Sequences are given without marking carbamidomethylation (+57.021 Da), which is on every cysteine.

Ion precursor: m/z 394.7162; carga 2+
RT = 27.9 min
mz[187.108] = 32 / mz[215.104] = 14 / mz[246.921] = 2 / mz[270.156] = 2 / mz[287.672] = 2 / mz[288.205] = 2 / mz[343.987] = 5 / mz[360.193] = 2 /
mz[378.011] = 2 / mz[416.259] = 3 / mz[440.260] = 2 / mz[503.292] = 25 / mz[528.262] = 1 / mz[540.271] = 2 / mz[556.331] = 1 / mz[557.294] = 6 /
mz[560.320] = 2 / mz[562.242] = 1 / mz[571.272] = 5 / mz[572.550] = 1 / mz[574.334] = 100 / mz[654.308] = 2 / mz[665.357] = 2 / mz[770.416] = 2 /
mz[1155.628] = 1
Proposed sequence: DVASQIR (prob. 0.98)
Formula: C32H57N11O12 | Calculated monoisotopic mass: 787.4188 Da | Precursor mass error: -1.2 ppm | Matched intensity: 84% | Order not fixed by the main ion series: D1-V2, I6-R7
Interpreted peaks:
mz[187.108] = 32 a2 / mz[215.104] = 14 b2 / mz[246.921] = 2 ? / mz[270.156] = 2 ? / mz[287.672] = 2 y5^2 / mz[288.205] = 2 y2 / mz[343.987] = 5 ? / mz[360.193] = 2 ? /
mz[378.011] = 2 ? / mz[416.259] = 3 y3 / mz[440.260] = 2 ? / mz[503.292] = 25 y4 / mz[528.262] = 1 ? / mz[540.271] = 2 ? / mz[556.331] = 1 y5-H2O / mz[557.294] = 6 y5-NH3 /
mz[560.320] = 2 ? / mz[562.242] = 1 ? / mz[571.272] = 5 ? / mz[572.550] = 1 ? / mz[574.334] = 100 y5 / mz[654.308] = 2 ? / mz[665.357] = 2 ? / mz[770.416] = 2 ? /
mz[1155.628] = 1 ?

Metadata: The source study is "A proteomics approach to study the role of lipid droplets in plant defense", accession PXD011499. The biological source of the sample is Arabidopsis thaliana. Experimental condition: material: leaf lipid droplets. Proteins were subjected to digestion with trypsin. Source instrument: TripleTOF 5600.